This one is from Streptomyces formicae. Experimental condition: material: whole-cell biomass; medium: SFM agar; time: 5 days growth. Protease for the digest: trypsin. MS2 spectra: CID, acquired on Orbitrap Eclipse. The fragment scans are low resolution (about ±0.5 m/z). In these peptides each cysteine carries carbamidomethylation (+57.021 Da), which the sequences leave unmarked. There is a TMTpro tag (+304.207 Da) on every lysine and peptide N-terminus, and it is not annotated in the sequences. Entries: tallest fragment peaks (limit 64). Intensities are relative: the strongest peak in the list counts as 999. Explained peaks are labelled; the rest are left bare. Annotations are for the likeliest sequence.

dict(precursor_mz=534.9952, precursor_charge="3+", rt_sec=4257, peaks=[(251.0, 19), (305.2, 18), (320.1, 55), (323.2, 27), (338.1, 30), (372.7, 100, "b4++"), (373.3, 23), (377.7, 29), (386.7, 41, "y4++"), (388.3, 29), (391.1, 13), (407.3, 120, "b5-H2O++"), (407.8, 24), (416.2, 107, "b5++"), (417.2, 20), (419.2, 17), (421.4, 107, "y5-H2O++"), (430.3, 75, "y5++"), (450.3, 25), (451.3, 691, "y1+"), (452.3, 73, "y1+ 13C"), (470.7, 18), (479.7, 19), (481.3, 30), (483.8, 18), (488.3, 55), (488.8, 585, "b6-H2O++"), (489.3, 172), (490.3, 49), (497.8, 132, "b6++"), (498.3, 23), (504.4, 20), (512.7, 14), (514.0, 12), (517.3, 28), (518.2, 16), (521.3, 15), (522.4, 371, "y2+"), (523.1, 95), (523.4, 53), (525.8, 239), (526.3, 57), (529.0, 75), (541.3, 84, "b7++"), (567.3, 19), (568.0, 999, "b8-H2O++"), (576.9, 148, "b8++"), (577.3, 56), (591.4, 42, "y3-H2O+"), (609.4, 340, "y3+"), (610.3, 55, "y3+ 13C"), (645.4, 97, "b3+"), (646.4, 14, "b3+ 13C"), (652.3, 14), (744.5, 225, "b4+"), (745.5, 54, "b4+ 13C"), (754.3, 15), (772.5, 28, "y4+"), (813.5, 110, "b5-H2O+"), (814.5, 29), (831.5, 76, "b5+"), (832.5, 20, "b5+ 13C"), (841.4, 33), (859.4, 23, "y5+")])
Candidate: NLLVSYSAK - 0.99
Modifications: only the fixed ones
Elemental formula: C61[13C]14H125N13[15N]4O20
Precursor error: -0.0 ppm
Explained intensity: 76%
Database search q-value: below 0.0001
Protein: Aldehyde dehydrogenase (KY5_0560, A0A291Q245)
Observed mass: 1601.964 Da
Order taken from the database: N1-L3